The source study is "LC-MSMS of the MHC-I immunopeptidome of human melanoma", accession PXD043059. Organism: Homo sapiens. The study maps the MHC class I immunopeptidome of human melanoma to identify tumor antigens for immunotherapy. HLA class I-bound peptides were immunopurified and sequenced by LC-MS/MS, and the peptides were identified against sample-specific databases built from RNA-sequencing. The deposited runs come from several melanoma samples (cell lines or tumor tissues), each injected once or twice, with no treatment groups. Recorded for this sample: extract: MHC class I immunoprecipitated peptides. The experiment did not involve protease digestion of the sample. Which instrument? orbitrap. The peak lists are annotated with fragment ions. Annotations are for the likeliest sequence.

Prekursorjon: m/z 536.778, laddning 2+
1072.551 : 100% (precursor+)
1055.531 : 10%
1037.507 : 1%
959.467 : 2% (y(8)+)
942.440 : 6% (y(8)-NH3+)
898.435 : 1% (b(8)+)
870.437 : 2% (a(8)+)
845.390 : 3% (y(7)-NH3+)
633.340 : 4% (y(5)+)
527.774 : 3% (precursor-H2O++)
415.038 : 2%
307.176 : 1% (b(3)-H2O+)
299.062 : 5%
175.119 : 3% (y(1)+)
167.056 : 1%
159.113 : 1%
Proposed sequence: LPNDRSSQR, 0.90
Modified residues: none | Formula: C42H73N17O16 | Calculated monoisotopic mass: 1071.5421 Da | Bonds covered: 3 of 8 | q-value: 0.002 | Neutral mass: 1071.541 Da